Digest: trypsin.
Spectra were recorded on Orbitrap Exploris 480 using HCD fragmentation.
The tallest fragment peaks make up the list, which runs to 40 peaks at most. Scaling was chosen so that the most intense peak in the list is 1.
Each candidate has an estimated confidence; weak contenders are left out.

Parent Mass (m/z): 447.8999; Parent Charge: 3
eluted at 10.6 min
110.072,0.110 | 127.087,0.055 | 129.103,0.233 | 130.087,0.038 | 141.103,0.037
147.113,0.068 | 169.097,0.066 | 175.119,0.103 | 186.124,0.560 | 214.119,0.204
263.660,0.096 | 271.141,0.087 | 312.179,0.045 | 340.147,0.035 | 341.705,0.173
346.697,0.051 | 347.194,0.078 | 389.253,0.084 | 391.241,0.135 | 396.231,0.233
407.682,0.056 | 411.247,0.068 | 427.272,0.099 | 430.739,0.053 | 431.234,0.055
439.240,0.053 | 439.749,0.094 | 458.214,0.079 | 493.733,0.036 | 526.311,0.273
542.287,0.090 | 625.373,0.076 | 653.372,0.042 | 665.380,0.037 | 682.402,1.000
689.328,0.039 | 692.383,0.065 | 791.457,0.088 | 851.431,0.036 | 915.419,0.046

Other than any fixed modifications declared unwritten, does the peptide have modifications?
Yes (oxidation on M8).

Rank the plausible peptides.
KAGVAPEM[Oxidation]MVHR (95%); else KAGVAPEMM[Oxidation]VHR (5%)

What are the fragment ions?
imm. H 110.072; y1 175.119; y2 312.179; y3 411.247; b5 427.272; y7²⁺ 458.214; y8²⁺ 493.733; y4 542.287; a7 625.373; b7 653.372; y5 689.328; y7 915.419

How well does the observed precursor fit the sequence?
Calculated m/z 447.8970 implies an error of +6.4 ppm.

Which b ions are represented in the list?
b5 and b7.